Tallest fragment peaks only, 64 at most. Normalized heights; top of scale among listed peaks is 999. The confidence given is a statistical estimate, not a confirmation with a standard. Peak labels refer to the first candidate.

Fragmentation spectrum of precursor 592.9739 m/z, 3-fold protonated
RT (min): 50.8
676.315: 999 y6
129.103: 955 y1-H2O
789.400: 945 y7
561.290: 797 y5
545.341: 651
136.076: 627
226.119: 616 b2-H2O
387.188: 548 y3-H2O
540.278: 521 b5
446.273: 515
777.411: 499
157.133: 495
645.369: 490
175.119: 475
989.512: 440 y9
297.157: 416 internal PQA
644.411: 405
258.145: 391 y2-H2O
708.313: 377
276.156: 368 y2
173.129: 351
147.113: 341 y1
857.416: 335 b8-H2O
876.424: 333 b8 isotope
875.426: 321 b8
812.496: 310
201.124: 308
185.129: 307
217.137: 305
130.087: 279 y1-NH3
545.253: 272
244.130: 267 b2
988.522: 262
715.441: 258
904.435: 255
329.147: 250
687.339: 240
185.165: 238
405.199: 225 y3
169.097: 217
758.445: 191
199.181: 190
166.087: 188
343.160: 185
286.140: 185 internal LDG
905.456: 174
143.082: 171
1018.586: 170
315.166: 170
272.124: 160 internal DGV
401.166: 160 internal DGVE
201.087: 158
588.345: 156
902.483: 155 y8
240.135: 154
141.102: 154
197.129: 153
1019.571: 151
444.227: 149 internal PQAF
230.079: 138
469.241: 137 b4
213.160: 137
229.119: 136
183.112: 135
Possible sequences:
1. KDPQAFTSLLDGVEEK [firm]
Mods: none
Calculated mass: 1775.8941 Da
Explained intensity: 48%
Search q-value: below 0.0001
Protein match: MBL fold metallo-hydrolase (OGH68_08480, A0ABY6I447)
Residues: 167-182
Neutral mass: 1775.900 Da

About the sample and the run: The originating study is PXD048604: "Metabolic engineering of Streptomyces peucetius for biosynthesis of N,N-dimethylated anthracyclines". Species: Streptomyces peucetius subsp. caesius. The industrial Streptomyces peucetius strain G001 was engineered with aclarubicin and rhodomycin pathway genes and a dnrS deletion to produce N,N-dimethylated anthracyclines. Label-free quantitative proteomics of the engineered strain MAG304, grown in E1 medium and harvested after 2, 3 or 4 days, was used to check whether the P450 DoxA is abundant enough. Peptides were generated by digestion with trypsin. The mass spectrometer used was Q Exactive HF, with HCD as the fragmentation method.